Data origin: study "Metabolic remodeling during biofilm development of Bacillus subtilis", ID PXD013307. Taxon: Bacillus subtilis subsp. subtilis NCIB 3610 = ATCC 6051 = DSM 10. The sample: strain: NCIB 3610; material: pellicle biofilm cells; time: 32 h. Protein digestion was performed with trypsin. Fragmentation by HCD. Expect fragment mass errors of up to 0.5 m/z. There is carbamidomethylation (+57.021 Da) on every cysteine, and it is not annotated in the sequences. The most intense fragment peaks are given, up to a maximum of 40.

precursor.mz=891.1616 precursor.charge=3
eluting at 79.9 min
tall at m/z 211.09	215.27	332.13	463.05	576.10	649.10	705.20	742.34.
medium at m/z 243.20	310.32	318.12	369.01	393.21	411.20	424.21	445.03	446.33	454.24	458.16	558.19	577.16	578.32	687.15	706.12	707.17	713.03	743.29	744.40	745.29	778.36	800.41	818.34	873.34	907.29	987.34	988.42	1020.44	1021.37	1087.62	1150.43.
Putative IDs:
- ELPAYMIPAYLIPLVNMPLTLNGK | 90%
Calculated monoisotopic mass: 2670.4529 Da
Precursor error: +3.8 ppm
Explained intensity: 34%
Bonds covered: 9 of 23
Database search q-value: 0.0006
Protein match: Plipastatin synthase subunit A (ppsA, P39845)
Protein positions: 1965-1988
Organism: Bacillus subtilis
Residues the ladder does not order: E1-A4, Y5-M6, A9-I12, P13-V15, P18-L21, N22-K24
Peak assignments: 318.12 = y3, 742.34 = y7, 873.34 = y8, 987.34 = y9, 649.10 = y12²⁺, 411.20 = b4, 705.20 = b6, 818.34 = b7, 458.16 = b8²⁺, 743.29 = y7 M+1